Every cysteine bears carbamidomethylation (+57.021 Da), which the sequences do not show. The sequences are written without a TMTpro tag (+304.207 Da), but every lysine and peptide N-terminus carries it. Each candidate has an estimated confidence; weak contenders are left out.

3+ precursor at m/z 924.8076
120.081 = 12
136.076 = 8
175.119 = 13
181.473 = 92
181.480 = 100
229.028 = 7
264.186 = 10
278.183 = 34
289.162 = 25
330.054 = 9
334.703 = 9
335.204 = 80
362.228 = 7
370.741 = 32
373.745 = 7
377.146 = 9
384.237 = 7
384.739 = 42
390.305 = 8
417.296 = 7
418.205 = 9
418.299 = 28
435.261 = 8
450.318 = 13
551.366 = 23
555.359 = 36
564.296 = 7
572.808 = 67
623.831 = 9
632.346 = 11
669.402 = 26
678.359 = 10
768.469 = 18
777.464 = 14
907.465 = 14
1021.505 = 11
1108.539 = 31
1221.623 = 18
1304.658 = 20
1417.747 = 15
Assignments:
| m/z | ion |
|---|---|
| 175.119 | y1 |
| 289.162 | y2 |
| 418.205 | y3 |
| 678.359 | y5 |
| 907.465 | y7 |
| 1021.505 | y8 |
| 1108.539 | y9 |
| 1221.623 | y10 |
| 418.299 | b1 |
| 555.359 | b2 |
| 278.183 | b2++ |
| 669.402 | b3 |
| 335.204 | b3++ |
| 768.469 | b4 |
| 384.739 | b4++ |
| 572.808 | b7++ |
| 1304.658 | y11-CH4SO |
| 1417.747 | y12-CH4SO |
| 564.296 | b7-NH3++ |
| 390.305 | a1 |
| 377.146 | int FND |
| 120.081 | imm. F |
Candidates:
#1 LHNVFNDFLM[Oxidation]LSNTQFIENR | 99%
Calculated mass: 2771.4026 Da; Error: -0.6 ppm; Backbone bonds with an ion: 13 of 19; Residues the ladder does not order: F5-D7, F8-M10, T14-Q15, F16-I17

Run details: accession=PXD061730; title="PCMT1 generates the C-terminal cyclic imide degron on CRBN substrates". The study's record names Homo sapiens and Mus musculus. Digest: trypsin. Run on Orbitrap Eclipse, fragmented with HCD.